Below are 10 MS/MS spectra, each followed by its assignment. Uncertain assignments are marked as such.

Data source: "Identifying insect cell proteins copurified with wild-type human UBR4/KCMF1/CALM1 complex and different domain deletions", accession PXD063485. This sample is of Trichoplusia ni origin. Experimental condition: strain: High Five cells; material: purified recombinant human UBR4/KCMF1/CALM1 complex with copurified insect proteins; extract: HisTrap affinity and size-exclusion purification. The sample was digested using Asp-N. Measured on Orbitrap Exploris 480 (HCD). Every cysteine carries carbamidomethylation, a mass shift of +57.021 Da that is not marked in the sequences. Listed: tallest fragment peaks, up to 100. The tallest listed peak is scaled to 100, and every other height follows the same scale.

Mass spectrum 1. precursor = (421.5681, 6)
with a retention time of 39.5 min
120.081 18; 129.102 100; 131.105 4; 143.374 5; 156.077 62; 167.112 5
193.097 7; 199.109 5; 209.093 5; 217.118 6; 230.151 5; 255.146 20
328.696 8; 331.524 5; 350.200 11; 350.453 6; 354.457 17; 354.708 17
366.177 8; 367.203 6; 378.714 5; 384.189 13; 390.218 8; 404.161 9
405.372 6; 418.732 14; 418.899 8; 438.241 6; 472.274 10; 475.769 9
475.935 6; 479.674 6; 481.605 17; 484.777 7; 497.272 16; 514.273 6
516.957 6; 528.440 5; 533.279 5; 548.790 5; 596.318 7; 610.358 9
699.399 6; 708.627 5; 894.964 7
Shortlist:
#1 DKCPKCKGKKVLNETKILEVH (0.90)
Identified fragments:
* 156.077 = y1
* 255.146 = y2
* 366.177 = y3-H2O
* 384.189 = y3
* 404.161 = b3
* 418.732 = precursor-NH3⁶⁺
* 418.899 = precursor-NH3⁶⁺ iso1
* 475.769 = y8-H2O²⁺
* 481.605 = b12³⁺
* 484.777 = y8²⁺
* 497.272 = y4
* 533.279 = y9-NH3²⁺
* 596.318 = b15³⁺
* 610.358 = y5
* 699.399 = int PKCKGK

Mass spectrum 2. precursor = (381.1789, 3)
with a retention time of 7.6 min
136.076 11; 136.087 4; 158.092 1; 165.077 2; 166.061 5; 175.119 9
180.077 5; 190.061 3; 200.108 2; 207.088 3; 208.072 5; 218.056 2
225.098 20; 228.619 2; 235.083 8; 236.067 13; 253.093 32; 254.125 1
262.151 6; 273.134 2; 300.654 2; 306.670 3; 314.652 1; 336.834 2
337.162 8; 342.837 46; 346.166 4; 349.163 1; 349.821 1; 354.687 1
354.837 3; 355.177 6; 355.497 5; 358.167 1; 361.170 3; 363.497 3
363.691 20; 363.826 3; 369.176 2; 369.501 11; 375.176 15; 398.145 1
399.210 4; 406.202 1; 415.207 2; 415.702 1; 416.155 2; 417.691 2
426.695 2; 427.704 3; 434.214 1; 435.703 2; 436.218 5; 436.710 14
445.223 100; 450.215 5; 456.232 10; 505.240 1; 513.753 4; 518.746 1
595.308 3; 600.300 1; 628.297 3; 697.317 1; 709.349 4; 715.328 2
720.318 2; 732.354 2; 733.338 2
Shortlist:
#1 DHYNRGHSR (0.99)
Identified fragments:
* 136.076 = imm. Y
* 158.092 = y1-NH3
* 175.119 = y1
* 200.108 = y3²⁺
* 225.098 = a2
* 228.619 = y4²⁺
* 235.083 = b2-H2O
* 253.093 = b2
* 262.151 = y2
* 306.670 = y5²⁺
* 342.837 = y8³⁺
* 354.687 = y6-H2O²⁺
* 355.177 = y6-NH3²⁺
* 363.691 = y6²⁺
* 375.176 = precursor-H2O³⁺
* 398.145 = b3-H2O
* 399.210 = y3
* 416.155 = b3
* 434.214 = int YNR
* 436.218 = y7-H2O²⁺
* 436.710 = y7-NH3²⁺
* 445.223 = y7²⁺
* 456.232 = y4
* 505.240 = y8-NH3²⁺
* 513.753 = y8²⁺
* 595.308 = y5-NH3
* 709.349 = y6-NH3

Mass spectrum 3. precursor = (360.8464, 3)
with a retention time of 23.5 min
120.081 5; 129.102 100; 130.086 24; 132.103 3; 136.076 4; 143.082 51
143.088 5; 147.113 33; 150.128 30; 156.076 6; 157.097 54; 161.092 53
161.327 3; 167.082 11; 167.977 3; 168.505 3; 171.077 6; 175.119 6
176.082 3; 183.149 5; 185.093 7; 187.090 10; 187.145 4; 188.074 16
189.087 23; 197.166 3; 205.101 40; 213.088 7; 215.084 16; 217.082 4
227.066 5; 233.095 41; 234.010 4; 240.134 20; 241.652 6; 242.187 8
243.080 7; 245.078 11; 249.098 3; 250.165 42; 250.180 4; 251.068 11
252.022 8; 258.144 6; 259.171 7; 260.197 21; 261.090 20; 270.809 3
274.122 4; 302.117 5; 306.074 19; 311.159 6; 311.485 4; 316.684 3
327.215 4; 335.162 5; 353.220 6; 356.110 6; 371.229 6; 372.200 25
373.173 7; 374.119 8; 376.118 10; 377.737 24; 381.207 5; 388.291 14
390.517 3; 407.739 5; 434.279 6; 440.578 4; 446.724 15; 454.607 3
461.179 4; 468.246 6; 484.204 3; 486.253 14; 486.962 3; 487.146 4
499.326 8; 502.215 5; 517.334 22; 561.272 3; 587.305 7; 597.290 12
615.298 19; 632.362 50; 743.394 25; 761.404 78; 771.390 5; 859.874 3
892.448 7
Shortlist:
#1 STMEDEKLK (0.99)
Identified fragments:
* 129.102 = y1-H2O
* 130.086 = y1-NH3
* 147.113 = y1
* 161.092 = a2
* 171.077 = b2-H2O
* 189.087 = b2
* 242.187 = y2-H2O
* 250.165 = y4-H2O²⁺
* 259.171 = y4²⁺
* 260.197 = y2
* 302.117 = b3-H2O
* 316.684 = y5²⁺
* 353.220 = int EKL-H2O
* 356.110 = int EDE-H2O
* 371.229 = int EKL
* 372.200 = y6-H2O²⁺
* 373.173 = int DEK
* 374.119 = int EDE
* 376.118 = int MED
* 381.207 = y6²⁺
* 388.291 = y3
* 446.724 = y7²⁺
* 486.253 = int DEKL
* 499.326 = y4-H2O
* 502.215 = int EDEK
* 517.334 = y4
* 632.362 = y5
* 743.394 = y6-H2O
* 761.404 = y6
* 892.448 = y7

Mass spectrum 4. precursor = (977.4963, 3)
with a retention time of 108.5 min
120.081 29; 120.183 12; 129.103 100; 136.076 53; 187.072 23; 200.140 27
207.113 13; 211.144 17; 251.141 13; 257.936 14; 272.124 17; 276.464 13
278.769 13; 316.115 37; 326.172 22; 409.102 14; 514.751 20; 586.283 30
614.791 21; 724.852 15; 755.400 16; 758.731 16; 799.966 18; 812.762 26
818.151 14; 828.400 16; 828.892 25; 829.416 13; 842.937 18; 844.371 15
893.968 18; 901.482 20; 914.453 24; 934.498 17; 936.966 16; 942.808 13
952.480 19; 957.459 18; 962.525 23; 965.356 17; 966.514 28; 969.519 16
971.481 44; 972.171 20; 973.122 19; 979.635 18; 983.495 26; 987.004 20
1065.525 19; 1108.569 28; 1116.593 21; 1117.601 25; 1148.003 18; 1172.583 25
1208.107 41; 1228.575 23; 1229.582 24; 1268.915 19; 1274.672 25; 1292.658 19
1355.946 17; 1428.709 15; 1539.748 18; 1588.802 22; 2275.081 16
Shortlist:
#1 DAEAKAEEIAAEIENAASSKARIELENG isolated at M+1 (0.90)
Identified fragments:
* 187.072 = b2
* 272.124 = int AEA
* 316.115 = b3
* 514.751 = b10²⁺
* 586.283 = b6
* 614.791 = b12²⁺
* 828.400 = b16²⁺
* 842.937 = y16-NH3²⁺
* 844.371 = b8
* 901.482 = y8
* 957.459 = b9
* 971.481 = precursor-NH3³⁺
* 987.004 = y19²⁺
* 1116.593 = y10
* 1117.601 = y10 iso1
* 1172.583 = y22²⁺
* 1208.107 = y23²⁺
* 1228.575 = b12
* 1229.582 = b12 iso1
* 1274.672 = y12
* 1588.802 = y15

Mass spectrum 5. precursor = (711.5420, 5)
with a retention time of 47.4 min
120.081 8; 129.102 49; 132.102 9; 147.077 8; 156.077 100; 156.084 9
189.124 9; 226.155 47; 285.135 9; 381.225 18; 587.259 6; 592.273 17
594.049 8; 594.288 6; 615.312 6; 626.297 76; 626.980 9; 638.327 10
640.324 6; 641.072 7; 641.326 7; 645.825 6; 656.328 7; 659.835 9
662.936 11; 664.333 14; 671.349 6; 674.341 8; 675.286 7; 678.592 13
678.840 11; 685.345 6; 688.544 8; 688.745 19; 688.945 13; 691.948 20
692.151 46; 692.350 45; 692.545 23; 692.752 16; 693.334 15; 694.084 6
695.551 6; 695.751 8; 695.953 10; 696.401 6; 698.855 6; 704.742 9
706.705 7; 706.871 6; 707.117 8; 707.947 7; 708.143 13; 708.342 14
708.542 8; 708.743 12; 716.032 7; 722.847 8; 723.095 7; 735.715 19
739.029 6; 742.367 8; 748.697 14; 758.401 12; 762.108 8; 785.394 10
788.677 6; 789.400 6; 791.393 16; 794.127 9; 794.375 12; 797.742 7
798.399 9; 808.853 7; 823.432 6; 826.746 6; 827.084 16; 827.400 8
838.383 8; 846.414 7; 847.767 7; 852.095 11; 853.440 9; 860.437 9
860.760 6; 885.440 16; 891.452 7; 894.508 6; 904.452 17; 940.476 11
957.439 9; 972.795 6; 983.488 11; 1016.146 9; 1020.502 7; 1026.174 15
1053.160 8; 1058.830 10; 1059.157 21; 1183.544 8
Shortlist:
#1 DEWRPAERQT[+79.9663]PTKPKDNLKPEGDFEQPKH (0.80)
Identified fragments:
* 120.081 = imm. F
* 156.077 = y1
* 381.225 = y3
* 587.259 = b4
* 592.273 = y10²⁺
* 626.297 = b10-H3PO4²⁺
* 626.980 = y16³⁺
* 638.327 = y5
* 656.328 = y11²⁺
* 675.286 = b10²⁺
* 691.948 = precursor-H3PO4⁵⁺
* 692.151 = precursor-H3PO4⁵⁺ iso1
* 692.350 = precursor-H3PO4⁵⁺ iso2
* 692.545 = precursor-H3PO4⁵⁺ iso3
* 696.401 = int PKDNLK
* 707.947 = precursor-H2O⁵⁺
* 708.143 = precursor-NH3⁵⁺
* 708.342 = precursor-NH3⁵⁺ iso1
* 708.542 = precursor-NH3⁵⁺ iso2
* 708.743 = precursor-NH3⁵⁺ iso3
* 735.715 = y19³⁺
* 785.394 = y6
* 789.400 = b13-H3PO4²⁺
* 827.400 = y14²⁺
* 838.383 = b13²⁺
* 885.440 = b22³⁺
* 891.452 = y15²⁺
* 957.439 = y8
* 972.795 = b24³⁺
* 1183.544 = y10

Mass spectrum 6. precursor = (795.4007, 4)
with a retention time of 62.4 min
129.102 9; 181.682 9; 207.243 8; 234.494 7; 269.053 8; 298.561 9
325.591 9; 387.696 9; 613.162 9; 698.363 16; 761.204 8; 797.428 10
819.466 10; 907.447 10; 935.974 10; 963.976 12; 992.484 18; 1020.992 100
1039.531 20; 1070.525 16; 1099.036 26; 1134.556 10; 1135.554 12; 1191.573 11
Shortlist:
#1 DRGVGVNVNAGVGGGGWGEEEERKPRPIGTE (0.90)
Identified fragments:
* 698.363 = b7
* 797.428 = b8
* 963.976 = y17²⁺
* 992.484 = y18²⁺
* 1020.992 = y19²⁺
* 1039.531 = b11
* 1070.525 = y20²⁺
* 1099.036 = y21²⁺
* 1134.556 = y22²⁺
* 1191.573 = y23²⁺

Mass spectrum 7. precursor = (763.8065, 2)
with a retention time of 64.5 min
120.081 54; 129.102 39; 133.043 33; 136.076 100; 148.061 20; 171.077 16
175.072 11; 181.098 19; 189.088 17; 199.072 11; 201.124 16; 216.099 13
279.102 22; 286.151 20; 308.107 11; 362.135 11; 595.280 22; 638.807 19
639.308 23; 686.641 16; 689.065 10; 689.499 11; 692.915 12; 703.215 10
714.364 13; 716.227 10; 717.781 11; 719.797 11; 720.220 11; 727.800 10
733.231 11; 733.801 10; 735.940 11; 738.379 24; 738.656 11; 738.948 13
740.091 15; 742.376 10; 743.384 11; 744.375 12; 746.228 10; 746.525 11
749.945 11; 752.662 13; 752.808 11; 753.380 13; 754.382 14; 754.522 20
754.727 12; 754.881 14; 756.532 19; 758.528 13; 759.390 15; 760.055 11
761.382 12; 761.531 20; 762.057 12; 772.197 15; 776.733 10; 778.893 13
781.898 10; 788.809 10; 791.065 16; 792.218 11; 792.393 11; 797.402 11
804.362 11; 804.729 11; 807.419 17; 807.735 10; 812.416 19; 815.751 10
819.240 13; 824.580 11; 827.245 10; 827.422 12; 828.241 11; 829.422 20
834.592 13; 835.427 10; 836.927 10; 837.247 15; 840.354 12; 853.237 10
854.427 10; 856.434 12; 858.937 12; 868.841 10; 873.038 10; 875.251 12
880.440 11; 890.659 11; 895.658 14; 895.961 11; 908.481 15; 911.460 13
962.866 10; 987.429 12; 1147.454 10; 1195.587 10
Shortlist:
#1 ESYCFNMKSTME (0.85)
Identified fragments:
* 120.081 = imm. F
* 133.043 = imm. C(cam)
* 136.076 = imm. Y
* 148.061 = y1
* 189.088 = a2
* 199.072 = b2-H2O
* 279.102 = y2
* 362.135 = b3-H2O
* 595.280 = y5
* 840.354 = y7
* 987.429 = y8
* 1147.454 = b9

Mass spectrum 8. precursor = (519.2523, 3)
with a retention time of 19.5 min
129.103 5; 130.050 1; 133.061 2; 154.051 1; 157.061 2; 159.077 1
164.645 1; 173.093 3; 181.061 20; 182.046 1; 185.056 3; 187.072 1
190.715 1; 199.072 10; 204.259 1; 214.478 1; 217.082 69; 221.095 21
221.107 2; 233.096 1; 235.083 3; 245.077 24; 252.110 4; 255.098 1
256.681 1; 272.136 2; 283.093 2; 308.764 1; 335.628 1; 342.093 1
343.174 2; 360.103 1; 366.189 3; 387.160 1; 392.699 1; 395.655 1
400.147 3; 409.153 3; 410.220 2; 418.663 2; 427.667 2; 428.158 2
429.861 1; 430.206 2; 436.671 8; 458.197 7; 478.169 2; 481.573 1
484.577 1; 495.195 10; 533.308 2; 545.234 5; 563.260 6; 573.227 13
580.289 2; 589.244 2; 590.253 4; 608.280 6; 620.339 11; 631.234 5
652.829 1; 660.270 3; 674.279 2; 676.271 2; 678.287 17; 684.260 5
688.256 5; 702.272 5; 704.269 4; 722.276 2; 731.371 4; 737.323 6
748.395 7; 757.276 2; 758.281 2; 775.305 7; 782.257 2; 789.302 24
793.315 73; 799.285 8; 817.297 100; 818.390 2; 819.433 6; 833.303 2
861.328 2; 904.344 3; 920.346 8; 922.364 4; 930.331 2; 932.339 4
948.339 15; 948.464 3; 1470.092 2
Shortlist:
#1 NHGADIEAQSERTK (0.90)
Identified fragments:
* 129.103 = y1-H2O
* 235.083 = b2-NH3
* 252.110 = b2
* 366.189 = y6-NH3²⁺
* 410.220 = y7²⁺
* 478.169 = b5-NH3
* 495.195 = b5
* 533.308 = y4
* 580.289 = y10-NH3²⁺
* 608.280 = b6
* 620.339 = y5
* 652.829 = y12²⁺
* 731.371 = y6-NH3
* 737.323 = b7
* 748.395 = y6
* 819.433 = y7

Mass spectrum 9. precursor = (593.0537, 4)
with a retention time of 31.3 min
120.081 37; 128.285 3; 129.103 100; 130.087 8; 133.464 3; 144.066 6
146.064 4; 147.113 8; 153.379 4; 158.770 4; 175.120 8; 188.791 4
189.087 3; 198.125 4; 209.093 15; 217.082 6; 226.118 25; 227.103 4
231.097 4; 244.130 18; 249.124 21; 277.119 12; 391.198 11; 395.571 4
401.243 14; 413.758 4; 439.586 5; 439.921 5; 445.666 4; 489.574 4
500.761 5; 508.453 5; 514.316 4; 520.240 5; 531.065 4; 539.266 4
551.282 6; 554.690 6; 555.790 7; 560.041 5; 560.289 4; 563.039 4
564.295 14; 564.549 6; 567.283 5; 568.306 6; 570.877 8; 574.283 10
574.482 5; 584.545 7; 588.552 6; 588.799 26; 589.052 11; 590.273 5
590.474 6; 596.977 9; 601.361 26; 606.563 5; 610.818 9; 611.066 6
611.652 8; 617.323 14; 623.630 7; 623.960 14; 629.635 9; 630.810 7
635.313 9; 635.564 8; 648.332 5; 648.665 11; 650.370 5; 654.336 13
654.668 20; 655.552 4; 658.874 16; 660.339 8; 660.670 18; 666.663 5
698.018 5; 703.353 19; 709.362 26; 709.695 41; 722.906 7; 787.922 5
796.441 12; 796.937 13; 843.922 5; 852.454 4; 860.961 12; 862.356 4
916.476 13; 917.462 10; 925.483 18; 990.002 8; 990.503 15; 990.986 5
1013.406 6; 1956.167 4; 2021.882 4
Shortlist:
#1 DKFEEEFQN[+0.9840]GRGKAREKTAK (0.90)
Identified fragments:
* 120.081 = imm. F
* 129.103 = y1-H2O
* 130.087 = y1-NH3
* 147.113 = y1
* 226.118 = b2-H2O
* 227.103 = b2-NH3
* 244.130 = b2
* 391.198 = b3
* 401.243 = y11³⁺
* 439.586 = y12³⁺
* 439.921 = y12³⁺ iso1
* 520.240 = b4
* 564.295 = y19⁴⁺
* 564.549 = y19⁴⁺ iso1
* 588.552 = precursor-H2O⁴⁺
* 588.799 = precursor-NH3⁴⁺
* 589.052 = precursor-NH3⁴⁺ iso1
* 601.361 = y11²⁺
* 617.323 = y16³⁺
* 658.874 = y12²⁺
* 660.339 = y17³⁺
* 660.670 = y17³⁺ iso1
* 709.362 = y18³⁺
* 709.695 = y18³⁺ iso1
* 722.906 = y13²⁺
* 787.922 = y14-NH3²⁺
* 796.441 = y14²⁺
* 796.937 = y14²⁺ iso1
* 852.454 = y15-NH3²⁺
* 860.961 = y15²⁺
* 916.476 = y16-H2O²⁺
* 925.483 = y16²⁺
* 990.002 = y17²⁺
* 990.503 = y17²⁺ iso1

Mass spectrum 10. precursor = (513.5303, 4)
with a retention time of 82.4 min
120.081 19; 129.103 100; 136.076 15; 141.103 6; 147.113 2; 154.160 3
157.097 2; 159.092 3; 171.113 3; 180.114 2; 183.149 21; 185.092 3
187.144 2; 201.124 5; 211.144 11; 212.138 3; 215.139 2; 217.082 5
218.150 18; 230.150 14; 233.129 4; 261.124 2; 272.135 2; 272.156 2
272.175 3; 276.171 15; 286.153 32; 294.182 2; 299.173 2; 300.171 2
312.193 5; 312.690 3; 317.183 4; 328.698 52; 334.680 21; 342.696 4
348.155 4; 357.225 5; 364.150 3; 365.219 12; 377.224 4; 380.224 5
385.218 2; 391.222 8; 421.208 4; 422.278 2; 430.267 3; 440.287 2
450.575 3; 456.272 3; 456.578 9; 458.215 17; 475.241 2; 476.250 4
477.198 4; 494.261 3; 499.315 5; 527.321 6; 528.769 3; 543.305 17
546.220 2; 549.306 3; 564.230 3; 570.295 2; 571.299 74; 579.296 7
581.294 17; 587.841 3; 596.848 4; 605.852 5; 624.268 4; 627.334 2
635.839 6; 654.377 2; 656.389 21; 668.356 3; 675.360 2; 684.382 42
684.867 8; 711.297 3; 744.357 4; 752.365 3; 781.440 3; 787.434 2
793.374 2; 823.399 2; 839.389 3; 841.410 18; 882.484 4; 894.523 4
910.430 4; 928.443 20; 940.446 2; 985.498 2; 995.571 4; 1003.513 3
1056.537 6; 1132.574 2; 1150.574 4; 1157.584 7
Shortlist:
#1 LWRDIPLTKSPYSEFKA (0.99)
Identified fragments:
* 120.081 = imm. F
* 136.076 = imm. Y
* 157.097 = int SP-CO
* 159.092 = imm. W
* 183.149 = int IP-CO
* 185.092 = int SP
* 187.144 = int LT-CO
* 201.124 = y2-NH3
* 211.144 = int IP
* 212.138 = int TK-H2O
* 215.139 = int LT
* 217.082 = int SE
* 218.150 = y2
* 230.150 = int TK
* 233.129 = int PY-CO
* 261.124 = int PY
* 272.135 = int RD
* 272.175 = a2
* 276.171 = int FK
* 286.153 = b4²⁺
* 294.182 = int PLT-H2O
* 299.173 = int TKS-H2O
* 300.171 = b2
* 312.193 = int PLT
* 317.183 = int TKS
* 342.696 = b5²⁺
* 348.155 = int SPY
* 364.150 = int SEF
* 365.219 = y3
* 385.218 = int RDI
* 391.222 = b6²⁺
* 421.208 = y7²⁺
* 430.267 = int LTKS
* 440.287 = int PLTK
* 456.272 = b3
* 456.578 = y12³⁺
* 458.215 = int WRD
* 476.250 = y4-H2O
* 477.198 = int PYSE
* 494.261 = y4
* 527.321 = int PLTKS
* 528.769 = y9²⁺
* 543.305 = a4
* 570.295 = y10-H2O²⁺
* 571.299 = b4
* 579.296 = y10²⁺
* 581.294 = y5
* 596.848 = b10-H2O²⁺
* 605.852 = b10²⁺
* 624.268 = int PYSEF
* 635.839 = y11²⁺
* 654.377 = b11²⁺
* 656.389 = a5
* 675.360 = y12-H2O²⁺
* 684.382 = b5
* 744.357 = y6
* 752.365 = int PYSEFK
* 781.440 = b6
* 823.399 = y7-H2O
* 841.410 = y7
* 894.523 = b7
* 910.430 = y8-H2O
* 928.443 = y8
* 995.571 = b8
* 1056.537 = y9
* 1157.584 = y10